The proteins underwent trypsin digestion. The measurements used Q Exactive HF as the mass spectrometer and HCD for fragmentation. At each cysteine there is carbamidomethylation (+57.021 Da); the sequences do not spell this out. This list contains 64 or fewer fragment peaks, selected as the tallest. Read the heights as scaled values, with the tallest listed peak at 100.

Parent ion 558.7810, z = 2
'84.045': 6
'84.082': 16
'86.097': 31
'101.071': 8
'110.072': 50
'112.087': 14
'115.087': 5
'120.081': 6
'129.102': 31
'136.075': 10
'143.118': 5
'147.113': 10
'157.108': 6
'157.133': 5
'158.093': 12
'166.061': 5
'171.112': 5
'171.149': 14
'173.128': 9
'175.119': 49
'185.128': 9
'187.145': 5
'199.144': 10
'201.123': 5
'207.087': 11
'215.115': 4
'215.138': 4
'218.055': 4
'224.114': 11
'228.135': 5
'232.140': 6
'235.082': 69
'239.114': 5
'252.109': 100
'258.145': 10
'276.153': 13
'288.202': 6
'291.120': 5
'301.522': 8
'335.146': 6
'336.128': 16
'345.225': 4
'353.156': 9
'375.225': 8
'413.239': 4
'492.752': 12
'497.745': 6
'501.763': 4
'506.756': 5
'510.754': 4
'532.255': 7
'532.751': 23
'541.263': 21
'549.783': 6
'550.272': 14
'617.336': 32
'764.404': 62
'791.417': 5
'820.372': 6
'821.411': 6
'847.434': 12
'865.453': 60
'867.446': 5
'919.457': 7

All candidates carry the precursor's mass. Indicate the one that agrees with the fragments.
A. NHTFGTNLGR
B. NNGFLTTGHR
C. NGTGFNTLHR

A, namely NHTFGTNLGR.

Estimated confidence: 99%
Peak labels: [(252.109, "b2"), (235.082, "b2-NH3"), (764.404, "y7"), (865.453, "y8"), (110.072, "imm(H)"), (175.119, "y1"), (617.336, "y6"), (86.097, "imm(L/I)"), (336.128, "b3-NH3"), (550.272, "p-NH3^2"), (112.087, "imm(R-NH3)"), (158.093, "y1-NH3"), (492.752, "y9-H2O^2"), (847.434, "y8-H2O"), (224.114, "a2"), (353.156, "b3"), (335.146, "b3-H2O"), (120.081, "imm(F)"), (232.140, "y2"), (157.108, "y1-H2O"), (239.114, "int HT"), (143.118, "int LG-CO"), (171.112, "int LG"), (228.135, "int NL"), (345.225, "y3"), (501.763, "y9^2"), (215.115, "y2-NH3")]